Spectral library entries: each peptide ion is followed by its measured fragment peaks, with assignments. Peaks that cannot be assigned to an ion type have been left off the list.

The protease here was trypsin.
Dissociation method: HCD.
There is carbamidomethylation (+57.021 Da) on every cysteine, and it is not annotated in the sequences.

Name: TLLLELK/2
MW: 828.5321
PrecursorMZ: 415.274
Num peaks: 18
129.102 17 y1-H2O
130.086 7 y1-NH3
147.113 23 y1
187.144 100 a2
197.128 2 b2-H2O
215.139 26 b2
242.186 3 y2-H2O
260.197 24 y2
328.223 3 b3
338.207 5 internal LLE-H2O
356.218 50 internal LLE
371.229 12 y3-H2O
389.239 9 y3
441.307 4 b4
469.302 7 internal LLLE
502.323 16 y4
615.407 43 y5
728.490 5 y6
Assignment confidence: confident, 99%